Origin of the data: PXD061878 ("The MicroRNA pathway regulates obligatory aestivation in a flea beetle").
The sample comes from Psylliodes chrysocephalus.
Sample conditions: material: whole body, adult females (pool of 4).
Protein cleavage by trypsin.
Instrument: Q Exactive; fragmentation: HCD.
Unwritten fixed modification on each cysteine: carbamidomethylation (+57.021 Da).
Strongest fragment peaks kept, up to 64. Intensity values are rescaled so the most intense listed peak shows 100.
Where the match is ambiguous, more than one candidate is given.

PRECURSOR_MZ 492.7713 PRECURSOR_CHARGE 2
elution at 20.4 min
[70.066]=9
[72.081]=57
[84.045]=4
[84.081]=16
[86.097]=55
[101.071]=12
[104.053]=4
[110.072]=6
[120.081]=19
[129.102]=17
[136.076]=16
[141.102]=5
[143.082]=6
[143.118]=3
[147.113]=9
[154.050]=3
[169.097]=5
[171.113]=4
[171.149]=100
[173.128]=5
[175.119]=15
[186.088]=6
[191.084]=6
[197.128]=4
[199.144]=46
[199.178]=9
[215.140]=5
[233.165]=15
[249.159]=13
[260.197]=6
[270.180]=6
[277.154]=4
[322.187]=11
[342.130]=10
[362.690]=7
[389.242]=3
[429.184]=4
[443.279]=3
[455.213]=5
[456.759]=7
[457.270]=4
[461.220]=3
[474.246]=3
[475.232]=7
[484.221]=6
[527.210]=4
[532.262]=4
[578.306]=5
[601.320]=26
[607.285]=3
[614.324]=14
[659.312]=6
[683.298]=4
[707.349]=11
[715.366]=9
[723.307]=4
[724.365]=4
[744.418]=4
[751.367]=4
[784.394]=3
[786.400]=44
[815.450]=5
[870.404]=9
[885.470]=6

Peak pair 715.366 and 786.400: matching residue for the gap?
The difference is 71.034, which corresponds to alanine (A), residue mass 71.037.

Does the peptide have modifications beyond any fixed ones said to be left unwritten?
The answer is no.

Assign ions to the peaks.
- imm. P, 70.066
- imm. V, 72.081
- imm. E-H2O, 84.045
- imm. K-NH3, 84.081
- imm. L/I, 86.097
- y1-H2O, 129.102
- VA-CO internal, 143.118
- y1, 147.113
- VA internal, 171.113
- a2, 171.149
- AN internal, 186.088
- b2, 199.144
- y2, 260.197
- b3, 270.180
- PDE internal, 342.130
- y3, 389.242
- PDEL internal, 455.213
- y5, 601.320
- y6, 715.366
- y7, 786.400
- y8, 885.470

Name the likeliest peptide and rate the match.
VVANPDELK (prob. 99%)

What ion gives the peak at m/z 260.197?
m/z 260.197 corresponds to y2, i.e. the last 2 residues (LK), charge 1+.

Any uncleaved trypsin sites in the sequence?
No missed sites.

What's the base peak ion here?
Peak at m/z 171.149, assigned a2: the first 2 residues (VV), charge 1+, minus CO.

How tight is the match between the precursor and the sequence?
A theoretical m/z of 492.7717 puts the error at -0.7 ppm.